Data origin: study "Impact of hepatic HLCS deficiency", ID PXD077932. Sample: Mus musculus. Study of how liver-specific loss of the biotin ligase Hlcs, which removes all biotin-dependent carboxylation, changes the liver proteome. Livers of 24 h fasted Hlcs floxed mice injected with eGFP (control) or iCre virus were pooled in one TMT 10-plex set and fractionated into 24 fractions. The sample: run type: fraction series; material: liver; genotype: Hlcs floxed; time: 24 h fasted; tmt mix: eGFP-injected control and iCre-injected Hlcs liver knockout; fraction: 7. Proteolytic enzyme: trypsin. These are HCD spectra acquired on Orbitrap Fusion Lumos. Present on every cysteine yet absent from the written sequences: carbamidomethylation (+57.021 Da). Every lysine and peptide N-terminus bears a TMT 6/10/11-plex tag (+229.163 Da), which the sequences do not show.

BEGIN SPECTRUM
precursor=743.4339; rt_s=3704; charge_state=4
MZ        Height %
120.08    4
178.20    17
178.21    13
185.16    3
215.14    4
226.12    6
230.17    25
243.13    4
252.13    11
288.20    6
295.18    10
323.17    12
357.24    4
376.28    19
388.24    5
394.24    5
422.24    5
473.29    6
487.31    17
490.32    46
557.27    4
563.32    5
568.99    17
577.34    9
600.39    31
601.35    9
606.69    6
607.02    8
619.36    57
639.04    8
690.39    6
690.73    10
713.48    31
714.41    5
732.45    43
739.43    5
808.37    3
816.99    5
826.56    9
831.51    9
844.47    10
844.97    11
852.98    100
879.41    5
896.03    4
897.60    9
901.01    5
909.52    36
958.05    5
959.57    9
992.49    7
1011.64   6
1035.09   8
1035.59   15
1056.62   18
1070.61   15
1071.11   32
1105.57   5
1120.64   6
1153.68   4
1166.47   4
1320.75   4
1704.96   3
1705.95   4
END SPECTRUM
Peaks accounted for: 215.14 is int(LE-CO), 226.12 is int(PGA), 230.17 is intact tag, 243.13 is int(LE), 252.13 is int(PPG), 323.17 is int(PPGA), 376.28 is y_1, 388.24 is b_2, 422.24 is int(PPGAV), 473.29 is y_2-NH3, 487.31 is b_3, 490.32 is y_2, 568.99 is b_14(3+), 577.34 is y_9(2+), 600.39 is b_4, 601.35 is y_3-H2O, 606.69 is b_15(3+), 607.02 is b_15(3+) M+1, 619.36 is y_3, 639.04 is b_16(3+), 690.39 is b_18(3+), 690.73 is b_18(3+) M+1, 713.48 is b_5, 732.45 is y_4, 739.43 is y_12-NH3(2+), 816.99 is y_13-H2O(2+), 826.56 is b_6, 831.51 is y_5, 844.47 is b_14-NH3(2+), 844.97 is b_14-NH3(2+) M+1, 852.98 is b_14(2+), 897.60 is b_7, 901.01 is b_15-NH3(2+), 909.52 is b_15(2+), 958.05 is b_16(2+), 959.57 is y_7, 1011.64 is b_8, 1035.09 is b_18(2+), 1035.59 is b_18(2+) M+1, 1056.62 is y_8, 1070.61 is b_19(2+), 1071.11 is b_19(2+) M+1, 1153.68 is y_9, 1320.75 is b_11, 1704.96 is b_14, 1705.95 is b_14 M+1
Proposed peptide: GTVIIIANHGDRIDIPPGAVLENK
Confidence: 99%
PTMs: only the fixed ones; Chemical formula: C127[13C]8H226N34[15N]2O38; Matched intensity: 86%; Backbone bonds with an ion: 18 of 23; Source protein: UTP--glucose-1-phosphate uridylyltransferase (Ugp2, Q91ZJ5); Residues: 474-497; Taxon: Mus musculus; Observed mass: 2969.706 Da